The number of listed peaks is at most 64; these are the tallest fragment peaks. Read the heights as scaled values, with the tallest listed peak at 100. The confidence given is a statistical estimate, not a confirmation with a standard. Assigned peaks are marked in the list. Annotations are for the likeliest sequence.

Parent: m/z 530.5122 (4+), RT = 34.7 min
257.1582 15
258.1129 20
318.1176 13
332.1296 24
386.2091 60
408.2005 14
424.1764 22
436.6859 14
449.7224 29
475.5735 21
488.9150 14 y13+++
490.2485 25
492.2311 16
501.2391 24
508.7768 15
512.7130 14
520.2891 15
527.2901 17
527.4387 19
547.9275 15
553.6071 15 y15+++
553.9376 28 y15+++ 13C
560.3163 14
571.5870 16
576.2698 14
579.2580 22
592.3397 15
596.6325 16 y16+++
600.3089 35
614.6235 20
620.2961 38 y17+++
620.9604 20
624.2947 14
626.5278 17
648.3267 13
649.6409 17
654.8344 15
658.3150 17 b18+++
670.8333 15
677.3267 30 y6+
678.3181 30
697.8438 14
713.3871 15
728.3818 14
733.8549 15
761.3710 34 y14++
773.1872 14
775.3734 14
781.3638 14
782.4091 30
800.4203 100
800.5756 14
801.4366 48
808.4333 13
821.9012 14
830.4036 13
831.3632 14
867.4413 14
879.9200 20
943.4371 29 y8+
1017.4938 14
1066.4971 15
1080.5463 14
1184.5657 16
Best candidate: FIAEHGASHLLEHVGQMDK (probable)
Modified residues: none | Intensity explained: 17% | Bond coverage: 8 of 18 | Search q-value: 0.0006 | From protein: Telomerase protein component 1 (TEP1, Q99973) | Taxon: Homo sapiens | Measured neutral mass: 2118.020 Da

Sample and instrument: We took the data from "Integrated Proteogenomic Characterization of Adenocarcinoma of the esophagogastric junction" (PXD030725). Sample: Homo sapiens. Recorded for this sample: material: esophagogastric junction tissue. Peptides were generated by digestion with trypsin. Instrument for these spectra: autoflex.